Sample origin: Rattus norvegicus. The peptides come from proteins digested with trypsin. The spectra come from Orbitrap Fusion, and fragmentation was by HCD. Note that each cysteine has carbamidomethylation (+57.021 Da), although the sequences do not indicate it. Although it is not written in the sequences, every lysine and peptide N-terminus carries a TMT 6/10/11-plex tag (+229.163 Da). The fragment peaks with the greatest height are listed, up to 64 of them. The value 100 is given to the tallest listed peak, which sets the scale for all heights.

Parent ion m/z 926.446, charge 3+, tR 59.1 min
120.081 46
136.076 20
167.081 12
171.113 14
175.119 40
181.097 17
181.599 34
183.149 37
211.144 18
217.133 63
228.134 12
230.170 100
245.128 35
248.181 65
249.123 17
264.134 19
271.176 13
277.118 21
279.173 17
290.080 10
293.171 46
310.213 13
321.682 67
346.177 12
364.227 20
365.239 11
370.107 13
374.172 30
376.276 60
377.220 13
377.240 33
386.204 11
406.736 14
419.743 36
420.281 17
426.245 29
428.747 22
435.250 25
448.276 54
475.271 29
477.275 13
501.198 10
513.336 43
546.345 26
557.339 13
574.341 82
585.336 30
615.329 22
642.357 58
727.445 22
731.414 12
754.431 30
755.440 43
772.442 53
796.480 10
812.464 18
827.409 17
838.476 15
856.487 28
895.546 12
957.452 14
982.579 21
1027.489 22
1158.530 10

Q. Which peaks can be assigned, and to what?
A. 120.08 immonium F, 136.08 immonium Y, 175.12 y1, 230.17 tag ion, 271.18 y2-NH3, 293.17 b3^2, 321.68 b4^2, 346.18 int(TPF), 374.17 int(PFE), 377.24 b1, 419.74 b6-H2O^2, 420.28 a2, 428.75 b6^2, 448.28 b2, 477.28 b7^2, 557.34 a3, 585.34 b3, 615.33 b9^2, 642.36 b4, 727.45 a5, 755.44 b5, 827.41 y7, 838.48 b6-H2O, 856.49 b6, 1027.49 y9, 1158.53 y10

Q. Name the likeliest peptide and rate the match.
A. FAHGITPFEFENMAESTGMYLR (0.99)

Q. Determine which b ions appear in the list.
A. b1, b2, b3, b4, b5, b6, b7 and b9.